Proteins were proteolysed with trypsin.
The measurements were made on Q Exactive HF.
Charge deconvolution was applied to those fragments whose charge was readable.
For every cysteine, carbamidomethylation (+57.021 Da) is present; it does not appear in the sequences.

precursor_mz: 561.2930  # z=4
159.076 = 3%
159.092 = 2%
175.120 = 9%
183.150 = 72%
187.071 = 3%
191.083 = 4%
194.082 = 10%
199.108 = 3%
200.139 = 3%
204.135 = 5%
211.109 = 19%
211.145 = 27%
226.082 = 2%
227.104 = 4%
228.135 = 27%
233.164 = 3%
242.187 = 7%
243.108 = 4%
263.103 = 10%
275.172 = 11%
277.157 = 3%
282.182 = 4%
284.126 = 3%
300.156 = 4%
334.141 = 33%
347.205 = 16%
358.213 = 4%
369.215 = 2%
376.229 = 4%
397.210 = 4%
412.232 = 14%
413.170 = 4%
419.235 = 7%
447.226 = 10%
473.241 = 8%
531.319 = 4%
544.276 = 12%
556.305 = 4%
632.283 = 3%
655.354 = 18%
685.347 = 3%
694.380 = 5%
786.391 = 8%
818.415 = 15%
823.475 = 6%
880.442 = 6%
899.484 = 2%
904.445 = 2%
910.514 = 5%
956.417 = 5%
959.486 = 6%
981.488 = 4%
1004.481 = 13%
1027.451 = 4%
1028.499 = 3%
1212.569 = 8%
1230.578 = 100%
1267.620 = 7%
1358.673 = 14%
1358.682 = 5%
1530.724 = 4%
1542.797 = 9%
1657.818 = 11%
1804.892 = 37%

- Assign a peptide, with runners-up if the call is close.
  1) VQPIFDALKPEGEYGSVHAGK (near certain)

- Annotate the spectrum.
  y(2) = 204.135; y(3) = 275.172; y(4) = 412.232; y(7) = 655.354; y(8) = 818.415; y(10) = 1004.481; y(12) = 1230.578; y(13) = 1358.673; y(15) = 1542.797; y(16) = 1657.818; y(17) = 1804.892; y(18)^2 = 959.486; b(2) = 228.135; y(12)-H2O = 1212.569; b(2)-NH3 = 211.109; a(2) = 200.139; internal DA-CO = 159.076; internal PI-CO = 183.150; internal DA = 187.071; internal PE-CO = 199.108; internal PI = 211.145; internal PE = 227.104; internal LK = 242.187; internal FD = 263.103; internal PEG = 284.126; internal DAL = 300.156; internal FDA = 334.141; internal PIF = 358.213; internal PEGE = 413.170; internal IFDA = 447.226; internal PIFD = 473.241; internal PIFDA = 544.276